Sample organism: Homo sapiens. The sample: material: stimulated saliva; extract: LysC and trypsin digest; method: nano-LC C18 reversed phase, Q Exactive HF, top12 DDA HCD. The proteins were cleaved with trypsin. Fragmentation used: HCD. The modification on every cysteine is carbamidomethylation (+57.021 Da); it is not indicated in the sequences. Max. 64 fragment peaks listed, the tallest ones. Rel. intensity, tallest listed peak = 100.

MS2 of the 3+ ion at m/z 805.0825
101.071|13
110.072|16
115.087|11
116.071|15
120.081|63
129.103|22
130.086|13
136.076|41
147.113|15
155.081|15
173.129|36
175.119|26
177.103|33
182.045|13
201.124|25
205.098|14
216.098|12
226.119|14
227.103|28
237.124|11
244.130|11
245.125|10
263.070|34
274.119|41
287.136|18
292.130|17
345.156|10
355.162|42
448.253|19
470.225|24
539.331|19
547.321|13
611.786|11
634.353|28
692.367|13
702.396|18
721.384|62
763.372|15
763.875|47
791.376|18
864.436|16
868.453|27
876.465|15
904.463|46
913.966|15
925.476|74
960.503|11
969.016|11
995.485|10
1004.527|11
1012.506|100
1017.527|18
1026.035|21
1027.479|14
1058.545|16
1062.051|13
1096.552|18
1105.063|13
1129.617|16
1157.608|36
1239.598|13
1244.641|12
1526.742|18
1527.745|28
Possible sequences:
  GFSANSARLPGVSR(+0.98)SGFSSVSVSR (99%)
Mods: citrullination on R14 | Molecular formula: C102H165N33O35 | Monoisotopic mass: 2412.2146 Da | Residues the ladder does not order: G1-F2, S6-R8, P10-G11, S21-S23
Annotation:
| m/z | ion |
|---|---|
| 120.08 | F immonium |
| 155.08 | internal-PG |
| 175.12 | y1 |
| 177.10 | a2 |
| 205.10 | b2 |
| 226.12 | internal-GVS-H2O |
| 244.13 | internal-GVS |
| 245.13 | y2-NH3 |
| 274.12 | b3-H2O |
| 292.13 | b3 |
| 345.16 | b4-H2O |
| 448.25 | y4 |
| 547.32 | y5 |
| 634.35 | y6 |
| 692.37 | b14-H2O 2+ |
| 721.38 | y7 |
| 791.38 | b8 |
| 868.45 | y8 |
| 876.47 | a9 |
| 904.46 | b9 |
| 925.48 | y9 |
| 960.50 | y19-NH3 2+ |
| 969.02 | y19 2+ |
| 995.49 | y10-NH3 |
| 1012.51 | y10 |
| 1017.53 | y20-NH3 2+ |
| 1026.04 | y20 2+ |
| 1058.55 | b11 |
| 1096.55 | y22-NH3 2+ |
| 1105.06 | y22 2+ |
| 1129.62 | a12 |
| 1157.61 | b12 |
| 1239.60 | y12-NH3 |
| 1244.64 | b13 |